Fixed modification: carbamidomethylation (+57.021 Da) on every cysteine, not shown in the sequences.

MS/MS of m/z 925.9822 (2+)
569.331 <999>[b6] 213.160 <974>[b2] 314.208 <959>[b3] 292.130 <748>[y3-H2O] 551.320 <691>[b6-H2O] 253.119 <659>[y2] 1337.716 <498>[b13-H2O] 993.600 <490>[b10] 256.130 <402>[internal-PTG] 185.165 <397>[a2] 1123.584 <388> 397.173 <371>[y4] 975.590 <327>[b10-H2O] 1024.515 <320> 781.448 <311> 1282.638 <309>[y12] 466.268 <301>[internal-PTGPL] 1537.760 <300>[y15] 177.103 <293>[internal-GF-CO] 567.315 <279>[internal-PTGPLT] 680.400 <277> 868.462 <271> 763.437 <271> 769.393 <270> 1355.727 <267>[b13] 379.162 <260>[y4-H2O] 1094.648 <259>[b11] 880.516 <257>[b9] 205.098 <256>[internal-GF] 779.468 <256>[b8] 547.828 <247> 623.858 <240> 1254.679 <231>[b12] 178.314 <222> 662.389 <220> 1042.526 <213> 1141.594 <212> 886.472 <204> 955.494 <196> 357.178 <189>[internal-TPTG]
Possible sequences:
1) LVTPTGPLTLTCTVSGFS (40%)
2) LVTPTPGLTLTCTVSGFS (35%)

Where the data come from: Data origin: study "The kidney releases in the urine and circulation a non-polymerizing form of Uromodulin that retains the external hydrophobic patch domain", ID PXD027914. The sample originates from Homo sapiens. Sample details: method: Orbitrap Fusion Lumos, trypsin digest, EThcD. Cleaved with trypsin. MS2 fragmentation method: HCD.